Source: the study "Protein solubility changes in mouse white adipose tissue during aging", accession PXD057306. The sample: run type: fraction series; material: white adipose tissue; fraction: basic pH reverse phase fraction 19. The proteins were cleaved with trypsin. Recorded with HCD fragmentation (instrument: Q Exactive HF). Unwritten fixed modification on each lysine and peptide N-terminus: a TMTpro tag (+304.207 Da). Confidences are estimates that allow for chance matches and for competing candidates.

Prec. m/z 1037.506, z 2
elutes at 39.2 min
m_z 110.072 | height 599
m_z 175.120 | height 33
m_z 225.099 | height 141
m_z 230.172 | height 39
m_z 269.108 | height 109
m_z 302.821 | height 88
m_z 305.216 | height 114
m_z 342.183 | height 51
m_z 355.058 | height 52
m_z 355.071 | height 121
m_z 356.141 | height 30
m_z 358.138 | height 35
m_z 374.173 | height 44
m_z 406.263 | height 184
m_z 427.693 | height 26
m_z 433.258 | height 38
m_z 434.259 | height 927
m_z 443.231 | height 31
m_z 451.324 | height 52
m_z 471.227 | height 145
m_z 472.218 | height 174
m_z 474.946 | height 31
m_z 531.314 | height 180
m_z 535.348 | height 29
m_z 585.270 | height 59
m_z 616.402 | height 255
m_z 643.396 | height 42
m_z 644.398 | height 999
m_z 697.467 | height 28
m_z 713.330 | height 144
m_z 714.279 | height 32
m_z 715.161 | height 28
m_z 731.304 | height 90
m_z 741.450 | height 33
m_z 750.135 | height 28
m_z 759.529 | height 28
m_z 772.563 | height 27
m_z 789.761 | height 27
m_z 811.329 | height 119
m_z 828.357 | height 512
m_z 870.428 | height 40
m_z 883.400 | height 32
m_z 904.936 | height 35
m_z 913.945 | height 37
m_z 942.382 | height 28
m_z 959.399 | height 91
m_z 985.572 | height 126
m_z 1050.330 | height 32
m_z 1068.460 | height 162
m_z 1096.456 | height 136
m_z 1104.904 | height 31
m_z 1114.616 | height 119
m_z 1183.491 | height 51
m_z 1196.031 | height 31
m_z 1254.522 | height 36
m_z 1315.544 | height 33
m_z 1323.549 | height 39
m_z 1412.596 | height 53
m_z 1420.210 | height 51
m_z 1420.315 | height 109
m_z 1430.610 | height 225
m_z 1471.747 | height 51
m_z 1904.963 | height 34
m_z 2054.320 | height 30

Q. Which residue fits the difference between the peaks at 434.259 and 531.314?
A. The distance between the peaks is 97.055, which fits the residue mass of proline (P), 97.053.

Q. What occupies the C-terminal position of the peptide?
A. It is alanine (A).

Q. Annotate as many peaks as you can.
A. H immonium at 110.072 | internal HS at 225.099 | internal MH at 269.108 | intact tag at 305.216 | internal PPF at 342.183 | internal MHS at 356.141 | internal NQD at 358.138 | internal PFE at 374.173 | a1 at 406.263 | b1 at 434.259 | internal PPFE at 471.227 | y5 at 472.218 | b2 at 531.314 | internal PPFEN at 585.270 | a3 at 616.402 | b3 at 644.398 | internal PPFENQ at 713.330 | internal PFENQD at 731.304 | b4 at 741.450 | b12^2+ at 870.428 | b13-H2O^2+ at 904.936 | b13^2+ at 913.945 | y9-H2O at 942.382 | b6 at 985.572 | b7 at 1114.616 | y12-H2O at 1315.544 | y13-H2O at 1412.596 | y13 at 1430.610 | b10 at 1471.747

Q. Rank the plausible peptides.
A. EPLPPFENQDMHSASA
P(correct): 0.99